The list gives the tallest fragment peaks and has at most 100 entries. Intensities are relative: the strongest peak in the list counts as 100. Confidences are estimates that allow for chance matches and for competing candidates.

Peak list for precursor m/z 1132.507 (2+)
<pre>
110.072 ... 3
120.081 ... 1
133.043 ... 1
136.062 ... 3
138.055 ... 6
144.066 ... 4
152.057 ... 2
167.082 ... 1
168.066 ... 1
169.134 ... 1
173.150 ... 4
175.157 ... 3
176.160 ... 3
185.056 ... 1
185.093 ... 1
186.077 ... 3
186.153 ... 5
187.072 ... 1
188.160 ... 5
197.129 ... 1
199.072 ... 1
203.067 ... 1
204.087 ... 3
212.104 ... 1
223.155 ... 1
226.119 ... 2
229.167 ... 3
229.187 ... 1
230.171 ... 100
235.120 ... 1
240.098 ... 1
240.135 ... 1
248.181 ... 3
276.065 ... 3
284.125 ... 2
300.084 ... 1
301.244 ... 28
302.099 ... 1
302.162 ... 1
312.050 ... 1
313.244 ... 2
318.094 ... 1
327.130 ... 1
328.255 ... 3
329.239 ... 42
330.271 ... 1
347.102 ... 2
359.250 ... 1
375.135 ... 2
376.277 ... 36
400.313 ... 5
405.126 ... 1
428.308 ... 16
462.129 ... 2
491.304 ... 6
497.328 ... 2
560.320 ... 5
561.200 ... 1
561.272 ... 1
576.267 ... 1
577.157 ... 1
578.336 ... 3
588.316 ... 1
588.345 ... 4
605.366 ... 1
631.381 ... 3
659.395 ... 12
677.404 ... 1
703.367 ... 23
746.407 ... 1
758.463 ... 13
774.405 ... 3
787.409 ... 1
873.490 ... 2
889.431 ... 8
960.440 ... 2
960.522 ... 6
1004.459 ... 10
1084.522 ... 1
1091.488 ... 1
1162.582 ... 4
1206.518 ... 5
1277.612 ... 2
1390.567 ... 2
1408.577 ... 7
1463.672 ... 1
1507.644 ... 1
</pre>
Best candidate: (tmt)-VVC(cam)DADDSDSDVVS(ph)DK(tmt)
Est. probability: 0.99
Close rivals: none in contention
PTMs: a TMT 6/10/11-plex tag on the N-terminus, carbamidomethylation on C3, phosphorylation on S14 and a TMT 6/10/11-plex tag on K16
Chemical formula: C83[13C]8H149N20[15N]2O40PS
Protein match: Protein IWS1 homolog (Iws1, Q8C1D8)
Protein positions: 359-374
Observed mass: 2262.999 Da
Residues the ladder does not order: C3-D4, S10-D11, V13-S14
Fragment ions: 133.043 -> immonium C(cam), 185.056 -> internal DS-H2O, 187.072 -> internal DA, 203.067 -> internal DS, 230.171 -> intact tag, 276.065 -> internal C(cam)D, 300.084 -> internal DDS-H2O, 301.244 -> a1, 302.099 -> internal DAD, 318.094 -> internal DDS, 329.239 -> b1, 347.102 -> internal C(cam)DA, 359.250 -> y1-NH3, 375.135 -> internal VC(cam)D, 376.277 -> y1, 400.313 -> a2, 405.126 -> internal DSDS, 428.308 -> b2, 462.129 -> internal C(cam)DAD, 491.304 -> y2, 659.395 -> y4-H3PO4, 703.367 -> b4, 746.407 -> a5, 758.463 -> y5-H3PO4, 774.405 -> b5, 873.490 -> y6-H3PO4, 889.431 -> b6, 960.522 -> y7-H3PO4, 1004.459 -> b7, 1091.488 -> b8, 1162.582 -> y9-H3PO4, 1206.518 -> b9, 1277.612 -> y10-H3PO4, 1390.567 -> b11-H2O, 1408.577 -> b11, 1463.672 -> y12-H3PO4, 1507.644 -> b12

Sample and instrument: Biological source: Mus musculus. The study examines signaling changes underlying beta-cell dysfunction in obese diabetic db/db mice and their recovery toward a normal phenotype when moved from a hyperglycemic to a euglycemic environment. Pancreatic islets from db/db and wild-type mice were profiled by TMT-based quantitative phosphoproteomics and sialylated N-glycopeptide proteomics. Experimental condition: strain: C57BL/6J; material: pancreatic islets.